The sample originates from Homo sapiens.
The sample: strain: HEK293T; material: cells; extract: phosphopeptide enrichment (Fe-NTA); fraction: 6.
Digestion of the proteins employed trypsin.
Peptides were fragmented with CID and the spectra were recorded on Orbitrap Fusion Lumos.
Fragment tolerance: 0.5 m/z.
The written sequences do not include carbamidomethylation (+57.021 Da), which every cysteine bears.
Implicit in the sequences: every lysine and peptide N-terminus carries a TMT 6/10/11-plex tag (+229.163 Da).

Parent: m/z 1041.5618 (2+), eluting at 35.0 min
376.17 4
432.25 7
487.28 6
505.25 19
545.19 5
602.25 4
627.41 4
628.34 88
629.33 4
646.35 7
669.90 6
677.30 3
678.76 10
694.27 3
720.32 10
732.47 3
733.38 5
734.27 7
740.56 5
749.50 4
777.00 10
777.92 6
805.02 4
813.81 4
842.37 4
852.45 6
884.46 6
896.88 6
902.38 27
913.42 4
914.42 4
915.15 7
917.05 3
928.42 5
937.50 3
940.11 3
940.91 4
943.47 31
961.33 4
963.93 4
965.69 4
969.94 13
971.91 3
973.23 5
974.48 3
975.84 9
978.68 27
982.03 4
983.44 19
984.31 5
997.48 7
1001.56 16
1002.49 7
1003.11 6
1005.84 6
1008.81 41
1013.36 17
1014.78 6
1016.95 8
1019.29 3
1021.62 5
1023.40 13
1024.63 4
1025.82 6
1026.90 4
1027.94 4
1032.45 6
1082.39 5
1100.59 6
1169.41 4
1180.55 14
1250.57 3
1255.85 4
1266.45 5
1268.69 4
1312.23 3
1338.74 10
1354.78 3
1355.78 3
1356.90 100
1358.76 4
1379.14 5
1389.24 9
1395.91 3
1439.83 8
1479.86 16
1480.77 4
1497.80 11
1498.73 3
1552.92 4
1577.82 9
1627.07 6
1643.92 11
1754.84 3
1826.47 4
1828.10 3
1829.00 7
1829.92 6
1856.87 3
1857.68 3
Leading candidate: AMLT[+79.9663]PKPAGGDEK 99%
Monoisotopic mass: 2081.1201 Da | Intensity explained: 43% | Backbone bonds with an ion: 8 of 12 | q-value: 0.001 | Organism: Homo sapiens | Order not shown by the fragments: A1-M2, P5-K6, P7-A8, G10-D11
Fragment assignments: [(376.17, "y1"), (505.25, "y2"), (677.30, "y4"), (734.27, "y5"), (902.38, "y7"), (1356.90, "y9"), (678.76, "y9++"), (432.25, "b2"), (545.19, "b3"), (1180.55, "b6"), (1577.82, "b11"), (487.28, "y2-H2O"), (602.25, "y3-H2O"), (884.46, "y7-H2O"), (1338.74, "y9-H2O"), (1439.83, "y10-H3PO4"), (720.32, "y10-H3PO4++"), (1552.92, "y11-H3PO4"), (777.00, "y11-H3PO4++"), (628.34, "b4-H3PO4"), (1250.57, "b8-H3PO4"), (1479.86, "b11-H3PO4"), (629.33, "b4-H3PO4 isotope"), (1480.77, "b11-H3PO4 isotope")]